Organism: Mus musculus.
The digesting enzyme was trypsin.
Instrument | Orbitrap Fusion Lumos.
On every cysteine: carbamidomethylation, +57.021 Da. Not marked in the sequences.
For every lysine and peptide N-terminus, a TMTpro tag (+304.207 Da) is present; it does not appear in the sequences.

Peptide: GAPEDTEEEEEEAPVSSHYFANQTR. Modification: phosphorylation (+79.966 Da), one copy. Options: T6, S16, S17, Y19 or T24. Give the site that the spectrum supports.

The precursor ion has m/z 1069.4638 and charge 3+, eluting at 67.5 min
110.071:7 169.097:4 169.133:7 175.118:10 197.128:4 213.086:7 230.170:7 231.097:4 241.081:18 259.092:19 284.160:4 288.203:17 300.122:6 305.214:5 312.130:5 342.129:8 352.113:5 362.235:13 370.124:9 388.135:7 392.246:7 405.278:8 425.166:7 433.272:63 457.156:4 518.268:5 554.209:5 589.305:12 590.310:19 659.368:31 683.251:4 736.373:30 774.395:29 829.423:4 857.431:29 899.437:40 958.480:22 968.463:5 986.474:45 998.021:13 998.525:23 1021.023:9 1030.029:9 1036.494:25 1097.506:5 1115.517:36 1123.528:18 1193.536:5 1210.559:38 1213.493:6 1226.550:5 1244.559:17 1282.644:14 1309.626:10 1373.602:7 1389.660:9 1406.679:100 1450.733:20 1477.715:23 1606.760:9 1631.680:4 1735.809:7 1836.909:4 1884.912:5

It is on T6, making the peptide GAPEDT(ph)EEEEEEAPVSSHYFANQTR. Judged by y10 at 1210.559, y12 at 1406.679 and y13 at 1477.715, the fit is to T6 and not to S16. y10 at 1210.559, y12 at 1406.679 and y13 at 1477.715 will fit T6 but will not fit S17. T6, not Y19, is consistent with y7 at 899.437, y10 at 1210.559 and y12 at 1406.679.

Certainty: 99%
Peaks accounted for:
y1	175.118
y4	518.268
y5	589.305
y6	736.373
y7	899.437
y8	1036.494
y9	1123.528
y10	1210.559
y11	1309.626
y12	1406.679
y13	1477.715
y14	1606.760
y15	1735.809
b1	362.235
b2	433.272
b4	659.368
b5	774.395
b8	1213.493
y10-NH3	1193.536
y12-NH3	1389.660
b6-H3PO4	857.431
b7-H3PO4	986.474
b8-H3PO4	1115.517
b9-H3PO4	1244.559
b10-H3PO4	1373.602
b12-H3PO4	1631.680
a2	405.278
internal AP	169.097
internal PV-CO	169.133
internal PV	197.128
internal EE-CO	231.097
internal EE-H2O	241.081
internal EE	259.092
internal PVS	284.160
internal SSH	312.130
internal PED	342.129
internal EEE-H2O	370.124
internal EEE	388.135
imm(H)	110.071
tag ion	305.214